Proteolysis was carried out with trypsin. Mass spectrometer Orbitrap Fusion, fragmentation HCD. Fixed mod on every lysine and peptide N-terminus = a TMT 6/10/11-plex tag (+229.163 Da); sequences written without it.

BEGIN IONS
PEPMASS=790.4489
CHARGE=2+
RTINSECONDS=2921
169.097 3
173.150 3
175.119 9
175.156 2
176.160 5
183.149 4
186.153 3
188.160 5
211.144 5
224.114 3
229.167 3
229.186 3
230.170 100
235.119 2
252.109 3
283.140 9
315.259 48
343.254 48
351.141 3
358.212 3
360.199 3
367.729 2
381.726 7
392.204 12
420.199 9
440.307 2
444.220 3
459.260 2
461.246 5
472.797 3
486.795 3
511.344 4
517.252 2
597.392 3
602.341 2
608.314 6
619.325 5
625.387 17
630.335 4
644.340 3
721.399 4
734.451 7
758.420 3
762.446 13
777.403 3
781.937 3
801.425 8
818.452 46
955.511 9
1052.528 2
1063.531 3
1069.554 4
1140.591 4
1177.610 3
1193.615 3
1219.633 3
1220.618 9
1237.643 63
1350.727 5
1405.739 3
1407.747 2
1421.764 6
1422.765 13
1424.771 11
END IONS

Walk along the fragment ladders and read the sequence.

The precursor ion at m/z 790.4489 carries charge 2+, so its neutral mass is 1578.883 Da.

y series read C-terminus first; origin at water plus a proton (19.018):
y1 175.119: +156.101 = R
y3 360.199: +185.080 = perhaps A + N, or G + Q (order unknown)
y4 461.246: +101.047 = T
y5 608.314: +147.068 = F
y6 721.399: +113.085 = L/I
y7 818.452: +97.053 = P
y8 955.511: +137.059 = H
y9 1069.554: +114.043 = N
y10 1140.591: +71.037 = A
y11 1237.643: +97.052 = P
End of the y ladder to MH+: 342.25 = L/I with the terminal +229.16

b ladder, read from the N-terminal end, beginning with a proton (1.007):
b1 343.254: +342.247 = L/I with the terminal +229.16
b2 440.307: +97.053 = P
b3 511.344: +71.037 = A
b4 625.387: +114.043 = N
b5 762.446: +137.059 = H

Reading, N- to C-terminus: LPANHPLFT[185.080]R (unresolved stretches are given as masses). Mass does not tell L from I, so L stands for either.

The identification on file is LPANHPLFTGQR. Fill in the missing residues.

The gap of 185.080 is GQ, calculated 185.080.
The peptide's calculated mass is 1578.883 Da.

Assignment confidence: 0.99
Peak identities:
169.10 int(PA)
175.12 y(1)
183.15 int(PL-28)
211.14 int(PL)
224.11 int(NH-28)
230.17 whole tag
235.12 int(HP)
252.11 int(NH)
283.14 int(PAN)
315.26 a(1)
343.25 b(1)
358.21 int(PLF)
360.20 y(3)
420.20 int(PANH)
440.31 b(2)
444.22 y(4)-17
459.26 int(PLFT)
461.25 y(4)
486.80 b(7)^2+
511.34 b(3)
517.25 int(PANHP)
597.39 a(4)
602.34 b(9)-17^2+
608.31 y(5)
619.33 y(11)^2+
625.39 b(4)
630.34 int(PANHPL)
644.34 int(PLFTGQ)
721.40 y(6)
734.45 a(5)
762.45 b(5)
781.94 prec-17^2+
801.43 y(7)-17
818.45 y(7)
955.51 y(8)
1052.53 y(9)-17
1069.55 y(9)
1140.59 y(10)
1219.63 y(11)-18
1220.62 y(11)-17
1237.64 y(11)